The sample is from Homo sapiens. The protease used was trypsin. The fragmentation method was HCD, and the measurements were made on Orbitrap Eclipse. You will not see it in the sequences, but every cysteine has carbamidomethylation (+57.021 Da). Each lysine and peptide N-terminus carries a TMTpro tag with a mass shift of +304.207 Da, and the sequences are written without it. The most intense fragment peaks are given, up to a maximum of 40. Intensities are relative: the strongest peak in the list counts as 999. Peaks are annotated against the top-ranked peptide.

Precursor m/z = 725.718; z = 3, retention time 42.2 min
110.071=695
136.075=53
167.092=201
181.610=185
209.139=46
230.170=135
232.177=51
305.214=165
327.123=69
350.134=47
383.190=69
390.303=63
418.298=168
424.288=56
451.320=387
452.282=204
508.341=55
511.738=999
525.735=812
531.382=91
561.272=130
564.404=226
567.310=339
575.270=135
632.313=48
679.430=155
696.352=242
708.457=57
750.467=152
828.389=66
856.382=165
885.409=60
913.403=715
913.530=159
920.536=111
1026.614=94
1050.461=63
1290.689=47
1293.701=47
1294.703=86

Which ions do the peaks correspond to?
110.071,H immonium
136.075,Y immonium
305.214,tag ion
350.134,internal-YAD
424.288,a1
451.320,y1
452.282,b1
525.735,b6++
564.404,y2
567.310,b2
575.270,b7++
679.430,y3
696.352,b3
750.467,y4
828.389,a4
856.382,b4
885.409,a5
913.403,b5
913.530,y5
1026.614,y6
1050.461,b6

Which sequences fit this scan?
1) FN[Deamidated]ECGHVLYADIK - secure

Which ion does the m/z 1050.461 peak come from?
Ion b6 is the peak at m/z 1050.461: the first 6 residues (FNECGH), charge 1+.

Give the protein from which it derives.
Heterogeneous nuclear ribonucleoprotein M (HNRNPM, P52272), residues 673 to 685.